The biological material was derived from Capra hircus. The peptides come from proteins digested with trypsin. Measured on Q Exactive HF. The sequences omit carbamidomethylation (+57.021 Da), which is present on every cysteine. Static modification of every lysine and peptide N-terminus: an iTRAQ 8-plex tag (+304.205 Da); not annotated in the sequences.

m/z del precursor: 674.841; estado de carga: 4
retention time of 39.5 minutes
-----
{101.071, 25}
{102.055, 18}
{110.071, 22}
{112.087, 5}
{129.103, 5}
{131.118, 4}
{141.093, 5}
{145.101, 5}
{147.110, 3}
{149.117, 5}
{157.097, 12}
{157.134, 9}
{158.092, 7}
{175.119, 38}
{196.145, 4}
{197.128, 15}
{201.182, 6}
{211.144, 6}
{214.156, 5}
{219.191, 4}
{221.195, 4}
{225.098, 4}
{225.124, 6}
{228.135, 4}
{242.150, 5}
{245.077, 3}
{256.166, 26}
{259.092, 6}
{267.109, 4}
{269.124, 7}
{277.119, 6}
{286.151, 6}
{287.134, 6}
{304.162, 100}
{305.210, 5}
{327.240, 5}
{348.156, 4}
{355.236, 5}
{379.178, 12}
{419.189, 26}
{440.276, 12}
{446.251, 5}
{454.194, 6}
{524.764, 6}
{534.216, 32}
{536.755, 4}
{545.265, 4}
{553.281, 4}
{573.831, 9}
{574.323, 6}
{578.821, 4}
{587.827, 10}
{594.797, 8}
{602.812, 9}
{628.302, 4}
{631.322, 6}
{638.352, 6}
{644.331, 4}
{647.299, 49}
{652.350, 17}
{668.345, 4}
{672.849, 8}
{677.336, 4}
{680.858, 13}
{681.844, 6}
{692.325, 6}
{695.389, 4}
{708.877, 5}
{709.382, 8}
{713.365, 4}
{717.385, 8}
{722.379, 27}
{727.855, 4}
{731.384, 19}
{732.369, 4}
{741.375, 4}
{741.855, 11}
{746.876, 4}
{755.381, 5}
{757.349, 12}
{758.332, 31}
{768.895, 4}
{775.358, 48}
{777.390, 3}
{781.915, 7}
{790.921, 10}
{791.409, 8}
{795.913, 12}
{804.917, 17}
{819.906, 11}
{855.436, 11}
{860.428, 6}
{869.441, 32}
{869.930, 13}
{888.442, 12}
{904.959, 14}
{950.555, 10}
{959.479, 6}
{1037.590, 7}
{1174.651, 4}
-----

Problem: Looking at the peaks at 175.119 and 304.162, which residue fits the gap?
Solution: A residue mass of 129.043, that of glutamate (E), matches the observed gap of 129.043.

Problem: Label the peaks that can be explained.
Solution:
  175.12 y1 +R
  304.16 y2 +E
  419.19 y3 +D
  534.22 y4 +D
  647.30 y5 +L
  775.36 y6 +Q
  888.44 y7 +I
  959.48 y8 +A
  950.56 b6
  1037.59 b7 +S
  1174.65 b8 +H
  587.83 b8^2
  652.35 b9^2 +E
  680.86 b10^2 +G
  731.38 b11^2 +T
  804.92 b12^2 +F
  869.44 b13^2 +E
  904.96 b14^2 +A
  158.09 y1-NH3
  286.15 y2-H2O
  287.13 y2-NH3
  757.35 y6-H2O
  758.33 y6-NH3
  379.18 y6-H2O^2
  578.82 b8-H2O^2
  722.38 b11-H2O^2
  795.91 b12-H2O^2
  860.43 b13-H2O^2
  129.10 int. GV-CO
  157.10 int. GV
  214.16 int. IQ-CO
  225.10 int. SH
  228.14 int. VQ
  242.15 int. IQ
  245.08 int. DE
  256.17 int. GVV
  267.11 int. HE
  277.12 int. FE
  348.16 int. FEA
  355.24 int. IQL
  101.07 imm. Q
  102.06 imm. E
  110.07 imm. H
  112.09 imm. R-NH3
  305.21 intact tag

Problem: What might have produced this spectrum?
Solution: VGVVQYSHEGTFEAIQLDDER, high

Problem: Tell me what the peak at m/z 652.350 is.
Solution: Assignment for m/z 652.350: b9^2, i.e. the first 9 residues (VGVVQYSHE), charge 2+.

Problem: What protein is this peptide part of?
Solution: Collagen type VI alpha 2 chain (COL6A2, A0A8C2P5N3), residues 733 to 753.

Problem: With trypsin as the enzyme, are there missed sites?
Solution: No site was missed.